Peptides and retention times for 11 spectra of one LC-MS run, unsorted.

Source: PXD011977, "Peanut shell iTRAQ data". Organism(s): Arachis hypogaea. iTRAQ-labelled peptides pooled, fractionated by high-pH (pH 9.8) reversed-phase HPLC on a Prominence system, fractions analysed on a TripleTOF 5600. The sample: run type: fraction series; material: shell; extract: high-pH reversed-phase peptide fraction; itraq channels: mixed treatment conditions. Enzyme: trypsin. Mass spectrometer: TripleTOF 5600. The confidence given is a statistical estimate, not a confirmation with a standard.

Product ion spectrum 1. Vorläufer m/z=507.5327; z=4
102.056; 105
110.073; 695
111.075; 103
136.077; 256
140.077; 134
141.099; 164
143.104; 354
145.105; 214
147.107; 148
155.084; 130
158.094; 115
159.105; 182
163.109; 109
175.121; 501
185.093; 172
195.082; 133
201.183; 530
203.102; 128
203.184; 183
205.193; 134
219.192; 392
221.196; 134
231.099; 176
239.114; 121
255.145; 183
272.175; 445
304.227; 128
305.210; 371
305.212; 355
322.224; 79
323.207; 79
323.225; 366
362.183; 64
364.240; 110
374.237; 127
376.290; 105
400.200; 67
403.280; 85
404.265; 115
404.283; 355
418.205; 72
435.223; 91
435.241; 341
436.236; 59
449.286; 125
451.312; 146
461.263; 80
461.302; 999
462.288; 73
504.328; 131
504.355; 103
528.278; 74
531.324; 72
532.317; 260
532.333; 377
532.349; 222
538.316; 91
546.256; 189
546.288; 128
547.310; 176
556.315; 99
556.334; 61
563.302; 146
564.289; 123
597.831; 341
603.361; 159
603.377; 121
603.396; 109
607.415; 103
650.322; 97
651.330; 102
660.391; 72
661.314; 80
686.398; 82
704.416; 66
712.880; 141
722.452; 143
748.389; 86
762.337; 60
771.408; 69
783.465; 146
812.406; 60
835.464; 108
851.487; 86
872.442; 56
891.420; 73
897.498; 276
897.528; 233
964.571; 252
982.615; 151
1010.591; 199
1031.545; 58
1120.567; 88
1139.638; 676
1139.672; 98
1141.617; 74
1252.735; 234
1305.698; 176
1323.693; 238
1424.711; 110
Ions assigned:
451.31 y1 +K(itraq8)
607.42 y2 +R
722.45 y3 +D
851.49 y4 +E
964.57 y5 +L
547.31 y6^2 +E
597.83 y7^2 +T
1323.69 y8 +E
712.88 y9^2 +T
748.39 y10^2 +A
404.28 b1 +(itraq8)-V
461.30 b2 +G
532.33 b3 +A
603.38 b4 +A
704.42 b5 +T
1305.70 b10
538.32 y6-H2O^2
376.29 a1
102.06 E immonium
305.21 cleaved tag
First choice: (itraq8)-VGAATETELEDRK(itraq8) (99%)
RT (min): 14.1

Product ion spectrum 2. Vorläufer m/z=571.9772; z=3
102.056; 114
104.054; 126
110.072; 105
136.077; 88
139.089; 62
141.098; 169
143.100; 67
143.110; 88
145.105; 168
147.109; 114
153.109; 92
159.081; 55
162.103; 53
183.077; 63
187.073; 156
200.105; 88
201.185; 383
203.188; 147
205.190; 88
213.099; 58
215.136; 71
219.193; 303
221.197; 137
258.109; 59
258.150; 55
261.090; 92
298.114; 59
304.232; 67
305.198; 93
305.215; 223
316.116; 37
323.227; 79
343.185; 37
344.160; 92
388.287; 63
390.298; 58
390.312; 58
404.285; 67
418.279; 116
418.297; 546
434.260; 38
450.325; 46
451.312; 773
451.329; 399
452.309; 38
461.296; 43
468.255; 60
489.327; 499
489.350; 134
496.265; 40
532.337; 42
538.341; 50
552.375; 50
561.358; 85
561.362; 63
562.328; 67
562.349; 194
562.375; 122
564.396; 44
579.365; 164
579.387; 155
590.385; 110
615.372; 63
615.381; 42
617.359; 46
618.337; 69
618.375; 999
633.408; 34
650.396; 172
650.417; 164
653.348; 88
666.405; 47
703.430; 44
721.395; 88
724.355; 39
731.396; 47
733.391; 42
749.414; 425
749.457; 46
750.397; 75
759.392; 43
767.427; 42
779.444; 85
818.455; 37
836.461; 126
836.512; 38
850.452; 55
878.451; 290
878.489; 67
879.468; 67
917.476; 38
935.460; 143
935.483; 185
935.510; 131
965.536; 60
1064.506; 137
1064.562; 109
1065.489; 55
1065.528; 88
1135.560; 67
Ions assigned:
451.31 y1 +K(itraq8)
579.39 y2 +Q
650.42 y3 +A
779.44 y4 +E
836.46 y5 +G
965.54 y6 +E
418.30 b1 +(itraq8)-I
489.33 b2 +A
618.38 b3 +E
749.41 b4 +M
878.45 b5 +E
935.48 b6 +G
1064.51 b7 +E
1135.56 b8 +A
561.36 y2-H2O
562.35 y2-NH3
818.46 y5-H2O
731.40 b4-H2O
917.48 b6-H2O
390.30 a1
590.39 a3
258.11 internal GEA
261.09 internal EM
102.06 E immonium
104.05 M immonium
First choice: (itraq8)-IAEMEGEAQK(itraq8) (99%)
RT (min): 18.2

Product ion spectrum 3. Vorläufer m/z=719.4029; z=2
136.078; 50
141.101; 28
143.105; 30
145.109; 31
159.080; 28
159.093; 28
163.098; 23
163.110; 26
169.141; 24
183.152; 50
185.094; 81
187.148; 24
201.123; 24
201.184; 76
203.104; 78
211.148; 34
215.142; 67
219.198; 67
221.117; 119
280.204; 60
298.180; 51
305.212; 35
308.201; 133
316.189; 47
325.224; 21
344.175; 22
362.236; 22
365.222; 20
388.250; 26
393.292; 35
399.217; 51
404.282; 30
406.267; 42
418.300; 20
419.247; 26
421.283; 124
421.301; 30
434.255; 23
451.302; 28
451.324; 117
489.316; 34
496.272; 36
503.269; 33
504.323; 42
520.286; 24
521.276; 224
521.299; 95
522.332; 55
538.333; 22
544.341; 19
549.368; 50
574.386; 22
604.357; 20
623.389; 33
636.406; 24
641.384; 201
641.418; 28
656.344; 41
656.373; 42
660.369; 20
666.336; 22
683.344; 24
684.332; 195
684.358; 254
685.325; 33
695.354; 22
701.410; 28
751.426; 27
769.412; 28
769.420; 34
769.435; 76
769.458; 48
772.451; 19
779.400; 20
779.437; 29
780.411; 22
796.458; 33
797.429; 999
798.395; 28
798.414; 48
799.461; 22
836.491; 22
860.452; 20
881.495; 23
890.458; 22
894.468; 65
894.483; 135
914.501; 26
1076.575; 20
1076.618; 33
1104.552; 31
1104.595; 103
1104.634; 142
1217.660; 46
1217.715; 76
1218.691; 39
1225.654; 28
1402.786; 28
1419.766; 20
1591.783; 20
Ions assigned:
221.12 y2 +TT
544.34 y5 +PIL
641.38 y6 +P
406.27 b1 +(itraq8)-T
521.30 b2 +D
684.36 b3 +Y
797.43 b4 +L
894.48 b5 +P
1104.63 b7 +PI
1217.72 b8 +L
203.10 y2-H2O
316.19 y3-H2O
623.39 y6-H2O
503.27 b2-H2O
666.34 b3-H2O
779.44 b4-H2O
656.34 a3
308.20 internal LPP
421.28 internal LPPI
522.33 internal PPILT
136.08 Y immonium
First choice: (itraq8)-TDYLPPILTT (99%)
RT (min): 44.8

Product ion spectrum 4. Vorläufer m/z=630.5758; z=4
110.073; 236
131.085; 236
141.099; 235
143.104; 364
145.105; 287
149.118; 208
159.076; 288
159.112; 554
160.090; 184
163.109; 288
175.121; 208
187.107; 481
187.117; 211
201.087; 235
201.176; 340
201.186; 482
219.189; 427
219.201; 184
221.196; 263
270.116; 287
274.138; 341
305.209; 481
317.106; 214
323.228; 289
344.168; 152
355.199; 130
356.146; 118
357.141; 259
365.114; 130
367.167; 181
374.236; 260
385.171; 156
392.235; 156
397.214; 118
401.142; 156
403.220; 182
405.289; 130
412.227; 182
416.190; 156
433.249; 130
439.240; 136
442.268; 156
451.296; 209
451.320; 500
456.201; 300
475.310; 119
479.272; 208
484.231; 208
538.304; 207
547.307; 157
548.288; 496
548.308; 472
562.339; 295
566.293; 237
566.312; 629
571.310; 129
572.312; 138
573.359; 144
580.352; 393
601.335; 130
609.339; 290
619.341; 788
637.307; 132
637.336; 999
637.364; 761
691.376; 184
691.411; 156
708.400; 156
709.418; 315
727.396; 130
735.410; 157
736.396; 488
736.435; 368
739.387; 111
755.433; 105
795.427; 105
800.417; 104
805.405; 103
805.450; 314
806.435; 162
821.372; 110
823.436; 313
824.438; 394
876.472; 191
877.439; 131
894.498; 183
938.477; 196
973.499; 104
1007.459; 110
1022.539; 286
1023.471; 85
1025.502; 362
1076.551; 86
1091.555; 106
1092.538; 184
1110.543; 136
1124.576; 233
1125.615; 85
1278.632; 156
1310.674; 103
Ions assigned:
451.32 y1 +K(itraq8)
580.35 y2 +E
355.20 y3^2 +E
824.44 y4 +D
938.48 y5 +N
1025.50 y6 +S
1124.58 y7 +V
1310.67 y9 +SV
479.27 b2 +(itraq8)-SS
566.31 b3 +S
637.34 b4 +A
823.44 b6 +VS
894.50 b7 +A
1110.54 b9 +ES
562.34 y2-H2O
806.44 y4-H2O
548.31 b3-H2O
619.34 b4-H2O
805.45 b6-H2O
876.47 b7-H2O
1092.54 b9-H2O
1278.63 b11-H2O
538.30 a3
274.14 internal SVS
First choice: (itraq8)-SSSAVSAESVSVVSNDEEK(itraq8) (99%)
RT (min): 14.9

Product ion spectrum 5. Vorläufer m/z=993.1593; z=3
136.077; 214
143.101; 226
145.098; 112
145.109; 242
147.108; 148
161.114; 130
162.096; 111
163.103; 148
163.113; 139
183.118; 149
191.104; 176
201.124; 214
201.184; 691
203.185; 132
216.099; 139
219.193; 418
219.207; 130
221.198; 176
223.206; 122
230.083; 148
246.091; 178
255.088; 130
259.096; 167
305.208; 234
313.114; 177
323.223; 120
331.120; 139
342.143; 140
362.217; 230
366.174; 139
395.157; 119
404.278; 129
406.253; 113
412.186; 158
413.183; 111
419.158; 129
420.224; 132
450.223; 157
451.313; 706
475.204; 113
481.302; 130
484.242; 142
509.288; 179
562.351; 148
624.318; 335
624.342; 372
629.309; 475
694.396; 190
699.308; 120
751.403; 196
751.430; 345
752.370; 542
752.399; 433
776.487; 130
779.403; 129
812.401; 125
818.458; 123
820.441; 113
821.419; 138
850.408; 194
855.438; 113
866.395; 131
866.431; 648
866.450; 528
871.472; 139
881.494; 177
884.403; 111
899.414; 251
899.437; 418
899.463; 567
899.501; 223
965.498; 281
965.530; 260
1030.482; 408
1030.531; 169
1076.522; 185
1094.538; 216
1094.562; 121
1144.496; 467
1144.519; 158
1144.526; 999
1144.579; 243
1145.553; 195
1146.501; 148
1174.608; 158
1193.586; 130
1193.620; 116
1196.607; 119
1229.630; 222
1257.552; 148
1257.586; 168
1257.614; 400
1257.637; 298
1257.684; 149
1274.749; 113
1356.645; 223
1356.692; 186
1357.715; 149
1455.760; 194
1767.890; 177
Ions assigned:
451.31 y1 +K(itraq8)
694.40 y3 +NE
751.43 y4 +G
624.32 b3 +(itraq8)-GFD
752.40 b4 +Q
899.46 b5 +F
1030.48 b6 +M
1144.53 b7 +N
1257.61 b8 +L
1356.69 b9 +V
1455.76 b10 +V
562.35 y2-H2O
1174.61 y8-H2O
965.50 y15-H2O^2
1767.89 b13-H2O
481.30 a2
313.11 internal DNT-H2O
331.12 internal DNT
305.21 cleaved tag
First choice: (itraq8)-GFDQFMNLVVDNTVEVNGNEK(itraq8) (99%)
RT (min): 54.8

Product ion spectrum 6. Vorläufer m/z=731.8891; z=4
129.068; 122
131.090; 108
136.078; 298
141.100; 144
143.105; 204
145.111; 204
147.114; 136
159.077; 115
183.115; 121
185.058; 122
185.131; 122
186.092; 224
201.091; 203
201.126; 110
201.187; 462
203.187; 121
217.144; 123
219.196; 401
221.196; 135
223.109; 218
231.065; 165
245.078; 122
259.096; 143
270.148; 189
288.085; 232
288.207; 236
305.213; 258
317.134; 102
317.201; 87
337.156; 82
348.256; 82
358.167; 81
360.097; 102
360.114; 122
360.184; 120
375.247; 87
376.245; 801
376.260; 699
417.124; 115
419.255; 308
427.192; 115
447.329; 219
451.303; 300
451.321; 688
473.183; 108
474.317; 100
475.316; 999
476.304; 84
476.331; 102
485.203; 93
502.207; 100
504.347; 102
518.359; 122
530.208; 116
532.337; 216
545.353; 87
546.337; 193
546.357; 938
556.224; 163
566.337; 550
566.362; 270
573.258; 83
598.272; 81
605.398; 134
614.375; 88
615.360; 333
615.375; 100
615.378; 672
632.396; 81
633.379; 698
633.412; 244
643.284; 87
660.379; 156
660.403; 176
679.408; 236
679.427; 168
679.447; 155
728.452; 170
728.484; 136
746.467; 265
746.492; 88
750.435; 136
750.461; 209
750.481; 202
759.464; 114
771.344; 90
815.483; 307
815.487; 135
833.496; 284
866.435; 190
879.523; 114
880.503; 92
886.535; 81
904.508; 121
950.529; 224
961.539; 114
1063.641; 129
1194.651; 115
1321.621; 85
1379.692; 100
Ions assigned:
451.32 y1 +K(itraq8)
566.34 y2 +D
679.43 y3 +I
750.46 y4 +A
879.52 y5 +E
950.53 y6 +A
1063.64 y7 +I
1194.65 y8 +M
376.25 b1 +(itraq8)-A
475.32 b2 +V
546.36 b3 +A
633.38 b4 +S
746.47 b5 +I
833.50 b6 +S
961.54 b8 +AG
615.38 b4-H2O
728.45 b5-H2O
815.49 b6-H2O
886.54 b7-H2O
348.26 a1
447.33 a2
518.36 a3
305.21 cleaved tag
First choice: (itraq8)-AVASISAGNDELIGQMIAEAIDK(itraq8) (99%)
RT (min): 57.8

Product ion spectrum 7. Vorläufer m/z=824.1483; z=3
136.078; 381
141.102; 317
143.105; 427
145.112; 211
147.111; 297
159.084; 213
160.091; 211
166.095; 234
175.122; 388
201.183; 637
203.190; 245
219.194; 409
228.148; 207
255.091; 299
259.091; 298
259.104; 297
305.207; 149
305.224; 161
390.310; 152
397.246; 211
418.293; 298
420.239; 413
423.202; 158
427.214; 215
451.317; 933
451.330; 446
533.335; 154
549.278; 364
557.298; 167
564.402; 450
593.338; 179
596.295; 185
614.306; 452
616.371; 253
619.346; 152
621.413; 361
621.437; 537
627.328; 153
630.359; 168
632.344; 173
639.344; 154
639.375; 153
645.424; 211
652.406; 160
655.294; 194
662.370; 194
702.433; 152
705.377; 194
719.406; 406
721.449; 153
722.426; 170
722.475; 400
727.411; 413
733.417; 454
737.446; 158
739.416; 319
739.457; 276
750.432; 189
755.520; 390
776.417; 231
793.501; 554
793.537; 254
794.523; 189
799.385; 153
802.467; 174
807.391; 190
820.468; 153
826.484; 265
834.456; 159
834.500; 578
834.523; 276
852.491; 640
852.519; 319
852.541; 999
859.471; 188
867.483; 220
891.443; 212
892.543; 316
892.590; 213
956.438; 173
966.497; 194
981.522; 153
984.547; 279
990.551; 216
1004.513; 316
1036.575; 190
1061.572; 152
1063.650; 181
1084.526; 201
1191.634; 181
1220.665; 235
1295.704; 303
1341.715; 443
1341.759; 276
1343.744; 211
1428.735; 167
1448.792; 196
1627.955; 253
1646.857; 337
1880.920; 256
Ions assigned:
451.32 y1 +K(itraq8)
564.40 y2 +L
621.41 y3 +G
722.48 y4 +T
793.50 y5 +A
892.59 y6 +V
652.41 b3 +(itraq8)-FSL
739.42 b4 +S
852.52 b5 +I
1295.70 b10
834.50 b5-H2O
1220.67 b9-H2O
First choice: (itraq8)-FSLSIPSTTGLGLVATGLK(itraq8) (99%)
RT (min): 51.4

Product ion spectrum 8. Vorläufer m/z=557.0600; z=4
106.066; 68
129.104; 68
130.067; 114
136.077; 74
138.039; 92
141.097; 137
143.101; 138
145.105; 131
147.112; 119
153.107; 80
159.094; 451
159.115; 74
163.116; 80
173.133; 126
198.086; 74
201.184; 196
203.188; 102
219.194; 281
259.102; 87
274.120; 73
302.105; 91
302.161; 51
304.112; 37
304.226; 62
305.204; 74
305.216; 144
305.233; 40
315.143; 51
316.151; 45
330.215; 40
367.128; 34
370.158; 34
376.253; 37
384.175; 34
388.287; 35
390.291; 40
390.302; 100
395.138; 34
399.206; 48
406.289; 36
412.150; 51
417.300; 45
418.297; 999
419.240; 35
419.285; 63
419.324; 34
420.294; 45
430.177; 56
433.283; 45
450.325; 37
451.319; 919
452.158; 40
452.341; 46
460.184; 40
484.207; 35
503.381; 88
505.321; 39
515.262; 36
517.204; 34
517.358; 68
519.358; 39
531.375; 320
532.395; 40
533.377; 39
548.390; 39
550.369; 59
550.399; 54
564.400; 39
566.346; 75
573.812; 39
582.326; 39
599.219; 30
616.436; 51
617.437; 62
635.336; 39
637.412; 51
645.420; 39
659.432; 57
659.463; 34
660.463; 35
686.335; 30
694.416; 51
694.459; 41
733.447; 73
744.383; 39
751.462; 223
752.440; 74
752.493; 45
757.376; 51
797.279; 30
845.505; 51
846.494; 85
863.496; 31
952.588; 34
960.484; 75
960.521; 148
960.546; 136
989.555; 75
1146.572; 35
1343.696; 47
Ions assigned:
451.32 y1 +K(itraq8)
637.41 y3 +SV
751.46 y5 +GG
418.30 b1 +(itraq8)-L
531.38 b2 +L
659.43 b3 +Q
845.51 b5 +GE
960.52 b6 +D
733.45 y5-H2O
1343.70 b9-H2O
390.30 a1
503.38 a2
515.26 internal WQSI
517.20 internal DWQS
159.09 W immonium
First choice: (itraq8)-LLQGEDWQSIGGSVK(itraq8) (99%)
RT (min): 34.2

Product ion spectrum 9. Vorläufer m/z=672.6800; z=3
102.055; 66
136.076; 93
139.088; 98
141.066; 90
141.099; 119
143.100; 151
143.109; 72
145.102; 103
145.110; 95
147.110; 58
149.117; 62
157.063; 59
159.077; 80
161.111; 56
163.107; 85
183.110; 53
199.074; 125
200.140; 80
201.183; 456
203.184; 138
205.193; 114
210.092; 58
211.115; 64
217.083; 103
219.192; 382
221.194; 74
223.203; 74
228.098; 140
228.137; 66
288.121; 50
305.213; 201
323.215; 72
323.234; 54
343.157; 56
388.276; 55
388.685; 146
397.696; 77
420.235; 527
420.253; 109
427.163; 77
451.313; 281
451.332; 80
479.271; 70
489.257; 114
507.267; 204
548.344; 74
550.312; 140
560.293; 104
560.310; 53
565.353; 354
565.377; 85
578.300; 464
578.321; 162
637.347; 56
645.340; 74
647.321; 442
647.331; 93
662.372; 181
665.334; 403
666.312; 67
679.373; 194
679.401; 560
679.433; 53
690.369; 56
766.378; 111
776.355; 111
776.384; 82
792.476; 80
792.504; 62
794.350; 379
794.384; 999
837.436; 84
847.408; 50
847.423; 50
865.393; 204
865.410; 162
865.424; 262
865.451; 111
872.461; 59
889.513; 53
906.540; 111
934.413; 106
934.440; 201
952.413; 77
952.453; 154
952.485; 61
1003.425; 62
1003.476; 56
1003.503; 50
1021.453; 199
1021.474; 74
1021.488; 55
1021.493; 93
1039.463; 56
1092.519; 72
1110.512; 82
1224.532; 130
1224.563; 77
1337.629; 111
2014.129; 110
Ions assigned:
451.31 y1 +K(itraq8)
565.35 y2 +N
679.40 y3 +N
792.48 y4 +L
906.54 y5 +N
420.24 b1 +(itraq8)-D
507.27 b2 +S
578.30 b3 +A
665.33 b4 +S
794.38 b5 +E
865.42 b6 +A
952.45 b7 +S
1039.46 b8 +S
1110.51 b9 +A
1224.56 b10 +N
1337.63 b11 +L
548.34 y2-NH3
662.37 y3-NH3
889.51 y5-NH3
489.26 b2-H2O
560.29 b3-H2O
647.33 b4-H2O
776.38 b5-H2O
847.41 b6-H2O
934.44 b7-H2O
1021.47 b8-H2O
1092.52 b9-H2O
479.27 a2
550.31 a3
766.38 a5
141.07 internal SA-H2O
159.08 internal SA
102.06 E immonium
305.21 cleaved tag
First choice: (itraq8)-DSASEASSANLNNK(itraq8) (99%)
RT (min): 5.5

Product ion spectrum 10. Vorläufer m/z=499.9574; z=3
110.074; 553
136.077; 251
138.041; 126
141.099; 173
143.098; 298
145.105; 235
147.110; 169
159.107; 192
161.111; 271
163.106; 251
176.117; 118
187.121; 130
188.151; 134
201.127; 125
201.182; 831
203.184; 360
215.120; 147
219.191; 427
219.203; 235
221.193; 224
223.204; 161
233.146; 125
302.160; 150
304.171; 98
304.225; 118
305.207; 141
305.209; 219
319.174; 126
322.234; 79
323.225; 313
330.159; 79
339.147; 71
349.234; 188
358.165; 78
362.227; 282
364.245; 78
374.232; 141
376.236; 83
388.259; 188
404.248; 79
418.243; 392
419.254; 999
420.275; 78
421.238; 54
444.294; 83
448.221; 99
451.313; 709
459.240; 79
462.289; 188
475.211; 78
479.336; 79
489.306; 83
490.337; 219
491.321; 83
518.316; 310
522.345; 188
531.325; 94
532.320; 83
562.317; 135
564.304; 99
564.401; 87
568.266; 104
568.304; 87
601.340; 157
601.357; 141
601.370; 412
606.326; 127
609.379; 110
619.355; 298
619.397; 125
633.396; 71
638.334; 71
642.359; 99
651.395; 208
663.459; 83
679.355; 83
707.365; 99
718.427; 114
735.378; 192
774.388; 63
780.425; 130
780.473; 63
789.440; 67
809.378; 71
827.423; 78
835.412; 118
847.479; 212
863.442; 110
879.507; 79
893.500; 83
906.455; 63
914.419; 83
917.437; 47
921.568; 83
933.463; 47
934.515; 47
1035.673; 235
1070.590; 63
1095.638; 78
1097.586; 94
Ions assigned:
451.31 y1 +K(itraq8)
522.35 y2 +A
651.40 y3 +E
780.43 y4 +E
879.51 y5 +V
419.25 b1 +(itraq8)-N
518.32 b2 +V
619.36 b3 +T
718.43 b4 +V
847.48 b5 +E
633.40 y3-H2O
601.36 b3-H2O
490.34 a2
305.21 cleaved tag
First choice: (itraq8)-NVTVEEAK(itraq8) (99%)
RT (min): 7.0

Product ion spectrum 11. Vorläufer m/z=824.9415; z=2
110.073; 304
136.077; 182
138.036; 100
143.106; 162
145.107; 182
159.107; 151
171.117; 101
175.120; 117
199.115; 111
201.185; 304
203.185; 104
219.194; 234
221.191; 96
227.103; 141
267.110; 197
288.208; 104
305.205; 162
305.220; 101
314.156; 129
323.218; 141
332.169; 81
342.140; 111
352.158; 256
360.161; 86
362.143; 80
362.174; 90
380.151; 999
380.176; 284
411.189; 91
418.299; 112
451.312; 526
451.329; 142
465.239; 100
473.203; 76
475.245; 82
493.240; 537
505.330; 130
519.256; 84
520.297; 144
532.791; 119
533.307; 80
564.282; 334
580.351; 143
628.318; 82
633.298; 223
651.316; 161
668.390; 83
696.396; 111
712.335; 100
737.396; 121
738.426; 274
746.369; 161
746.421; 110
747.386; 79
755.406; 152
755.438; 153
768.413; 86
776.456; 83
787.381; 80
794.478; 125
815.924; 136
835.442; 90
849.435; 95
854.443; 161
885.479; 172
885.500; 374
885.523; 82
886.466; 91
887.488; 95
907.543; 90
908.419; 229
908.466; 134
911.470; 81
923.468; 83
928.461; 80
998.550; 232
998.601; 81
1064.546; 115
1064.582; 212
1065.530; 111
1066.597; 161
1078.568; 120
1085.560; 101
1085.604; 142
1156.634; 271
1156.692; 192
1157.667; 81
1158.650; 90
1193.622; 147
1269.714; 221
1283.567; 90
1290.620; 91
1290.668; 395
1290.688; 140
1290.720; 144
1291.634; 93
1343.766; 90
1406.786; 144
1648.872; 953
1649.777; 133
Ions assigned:
451.31 y1 +K(itraq8)
580.35 y2 +E
738.43 y4 +GT
885.50 y5 +F
998.60 y6 +I
1085.60 y7 +S
1156.63 y8 +A
1269.71 y9 +L
1406.79 y10 +H
768.41 y11^2 +E
380.15 b3 +(ac)-AEH
493.24 b4 +L
564.28 b5 +A
651.32 b6 +S
911.47 b8 +IF
362.14 b3-H2O
633.30 b6-H2O
746.37 b7-H2O
352.16 a3
815.92 p-H2O^2
1648.87 p
110.07 H immonium
First choice: (ac)-AEHLASIFGTEK(itraq8) (99%)
RT (min): 32.4